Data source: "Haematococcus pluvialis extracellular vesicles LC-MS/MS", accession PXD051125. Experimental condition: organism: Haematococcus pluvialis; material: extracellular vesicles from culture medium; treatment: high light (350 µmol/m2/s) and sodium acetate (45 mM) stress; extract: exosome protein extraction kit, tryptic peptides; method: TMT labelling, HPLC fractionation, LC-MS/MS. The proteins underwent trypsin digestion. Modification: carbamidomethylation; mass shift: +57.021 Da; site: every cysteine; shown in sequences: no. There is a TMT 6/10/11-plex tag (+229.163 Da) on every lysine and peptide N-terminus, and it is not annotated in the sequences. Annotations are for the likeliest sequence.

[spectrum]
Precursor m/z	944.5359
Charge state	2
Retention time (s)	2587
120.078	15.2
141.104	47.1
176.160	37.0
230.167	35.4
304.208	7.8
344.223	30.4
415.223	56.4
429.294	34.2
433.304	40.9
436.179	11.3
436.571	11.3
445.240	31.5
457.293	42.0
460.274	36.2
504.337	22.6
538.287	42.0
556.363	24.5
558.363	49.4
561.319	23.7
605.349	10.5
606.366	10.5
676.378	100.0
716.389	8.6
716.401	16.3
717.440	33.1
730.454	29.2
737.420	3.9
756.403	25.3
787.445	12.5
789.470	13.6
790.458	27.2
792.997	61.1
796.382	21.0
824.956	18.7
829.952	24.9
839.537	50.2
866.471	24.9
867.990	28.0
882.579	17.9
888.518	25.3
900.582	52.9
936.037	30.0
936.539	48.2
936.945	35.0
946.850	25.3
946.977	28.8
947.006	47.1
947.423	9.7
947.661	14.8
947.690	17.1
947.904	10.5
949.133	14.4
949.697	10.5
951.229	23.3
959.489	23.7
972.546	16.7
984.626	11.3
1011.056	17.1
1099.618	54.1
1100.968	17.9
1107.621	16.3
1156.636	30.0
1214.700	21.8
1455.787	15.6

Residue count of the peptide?
14 residues.

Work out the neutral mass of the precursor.
1887.057 Da [(m/z − 1.00728) × 2].

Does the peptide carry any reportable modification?
No modifications to list.

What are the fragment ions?
676.378 y5, 1099.618 b8, 936.539 precursor-NH3++ M+1, 457.293 b2, 433.304 y2, 429.294 a2, 936.037 precursor-NH3++, 888.518 y7, 556.363 b3, 716.401 b4, 1455.787 b12, 789.470 y6, 605.349 y4

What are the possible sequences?
NLVCNGLVLAGDGK
Conf.: 99%